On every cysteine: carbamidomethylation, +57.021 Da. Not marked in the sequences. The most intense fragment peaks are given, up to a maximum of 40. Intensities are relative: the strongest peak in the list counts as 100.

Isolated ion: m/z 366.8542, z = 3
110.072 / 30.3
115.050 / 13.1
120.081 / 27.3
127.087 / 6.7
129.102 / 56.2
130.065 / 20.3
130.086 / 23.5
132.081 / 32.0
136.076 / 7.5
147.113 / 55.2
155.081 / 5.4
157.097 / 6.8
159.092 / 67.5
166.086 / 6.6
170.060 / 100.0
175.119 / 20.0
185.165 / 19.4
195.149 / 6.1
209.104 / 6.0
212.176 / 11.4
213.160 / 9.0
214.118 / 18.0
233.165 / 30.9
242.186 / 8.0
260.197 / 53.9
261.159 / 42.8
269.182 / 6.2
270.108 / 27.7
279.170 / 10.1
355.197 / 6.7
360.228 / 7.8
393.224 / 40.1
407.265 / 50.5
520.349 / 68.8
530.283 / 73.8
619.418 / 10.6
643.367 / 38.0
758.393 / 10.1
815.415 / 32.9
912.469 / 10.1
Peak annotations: 175.119 [y1+] | 393.224 [y3+] | 530.283 [y4+] | 643.367 [y5+] | 758.393 [y6+] | 815.415 [y7+] | 912.469 [y8+] | 270.108 [internal PGD] | 110.072 [imm. H] | 120.081 [imm. F] | 159.092 [imm. W]
Matches:
#1 WPGDIHAFR: 99%
Monoisotopic mass: 1097.5407 Da
Error: +0.1 ppm
Intensity explained: 35%
Precursor neutral mass: 1097.541 Da

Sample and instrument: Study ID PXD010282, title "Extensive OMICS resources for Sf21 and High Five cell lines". The study's record names Spodoptera frugiperda and Trichoplusia ni. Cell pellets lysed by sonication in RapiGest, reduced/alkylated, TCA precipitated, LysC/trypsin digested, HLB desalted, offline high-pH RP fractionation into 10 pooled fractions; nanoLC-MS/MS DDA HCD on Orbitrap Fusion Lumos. Sample details: strain: Sf21; material: cells; extract: tryptic peptides, high pH reversed-phase prefractionated; method: MaxQuant Andromeda peak list, HCD FTMS. Protein cleavage by trypsin. Peaks come from MaxQuant's processed lists, in which most multiply charged fragments are given as 1+.